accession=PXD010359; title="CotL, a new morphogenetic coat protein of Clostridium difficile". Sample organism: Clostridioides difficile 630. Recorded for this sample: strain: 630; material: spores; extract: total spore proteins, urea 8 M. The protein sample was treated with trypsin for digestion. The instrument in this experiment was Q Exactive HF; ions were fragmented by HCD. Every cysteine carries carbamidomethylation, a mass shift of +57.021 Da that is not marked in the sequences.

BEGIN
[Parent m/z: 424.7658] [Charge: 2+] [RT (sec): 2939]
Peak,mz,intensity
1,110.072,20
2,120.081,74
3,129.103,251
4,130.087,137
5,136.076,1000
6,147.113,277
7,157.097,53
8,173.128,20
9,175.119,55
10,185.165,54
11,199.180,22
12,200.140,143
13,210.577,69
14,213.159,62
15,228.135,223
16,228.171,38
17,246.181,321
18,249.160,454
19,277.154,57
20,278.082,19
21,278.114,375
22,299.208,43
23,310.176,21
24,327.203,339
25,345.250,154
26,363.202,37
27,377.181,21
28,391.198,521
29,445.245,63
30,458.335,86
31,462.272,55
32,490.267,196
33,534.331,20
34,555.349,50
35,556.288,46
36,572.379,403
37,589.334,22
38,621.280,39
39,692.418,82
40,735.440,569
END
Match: IYNLVVK, probability 0.99
Calculated monoisotopic mass: 847.5167 Da
Mass error: +0.4 ppm
Cleavages seen: 6 of 6
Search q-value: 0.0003
From protein: DNA topoisomerase 3 (topB2, Q185E5)
Precursor neutral mass: 847.517 Da
Labelled peaks: 147.113 is y1, 246.181 is y2, 345.250 is y3, 458.335 is y4, 572.379 is y5, 735.440 is y6, 277.154 is b2, 391.198 is b3, 129.103 is y1-18, 130.087 is y1-17, 228.171 is y2-18, 555.349 is y5-17, 249.160 is a2, 363.202 is a3, 185.165 is int(LV-28), 200.140 is int(NL-28), 213.159 is int(LV), 228.135 is int(NL), 278.114 is int(YN), 327.203 is int(NLV), 490.267 is int(YNLV), 136.076 is Imm-Y